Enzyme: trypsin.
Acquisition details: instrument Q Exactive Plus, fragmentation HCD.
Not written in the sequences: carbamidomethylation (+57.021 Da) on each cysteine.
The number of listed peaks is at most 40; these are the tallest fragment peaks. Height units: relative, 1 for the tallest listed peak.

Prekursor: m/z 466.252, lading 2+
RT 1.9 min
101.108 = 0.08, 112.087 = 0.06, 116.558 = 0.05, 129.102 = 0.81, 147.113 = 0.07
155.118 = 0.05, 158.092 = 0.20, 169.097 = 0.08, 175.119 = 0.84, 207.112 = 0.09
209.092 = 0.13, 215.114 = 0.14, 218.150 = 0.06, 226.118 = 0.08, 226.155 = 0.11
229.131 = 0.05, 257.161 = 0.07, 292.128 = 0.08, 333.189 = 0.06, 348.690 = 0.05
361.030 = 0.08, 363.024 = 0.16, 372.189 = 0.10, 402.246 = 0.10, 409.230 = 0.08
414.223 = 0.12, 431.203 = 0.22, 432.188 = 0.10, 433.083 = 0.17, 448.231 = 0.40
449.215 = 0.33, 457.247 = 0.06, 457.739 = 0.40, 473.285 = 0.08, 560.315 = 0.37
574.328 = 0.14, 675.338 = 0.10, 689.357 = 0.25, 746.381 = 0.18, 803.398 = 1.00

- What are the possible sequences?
  1. KGADSAGVAR [very high, 99%]

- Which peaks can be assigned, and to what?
  175.119 (y1) | 402.246 (y4) | 473.285 (y5) | 560.315 (y6) | 675.338 (y7) | 746.381 (y8) | 803.398 (y9) | 257.161 (b3) | 372.189 (b4) | 158.092 (y1-NH3) | 229.131 (y2-NH3) | 169.097 (b2-NH3) | 101.108 (a1) | 457.247 (p-H2O²⁺) | 457.739 (p-NH3²⁺) | 112.087 (immonium R-NH3)

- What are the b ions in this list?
  b3 and b4.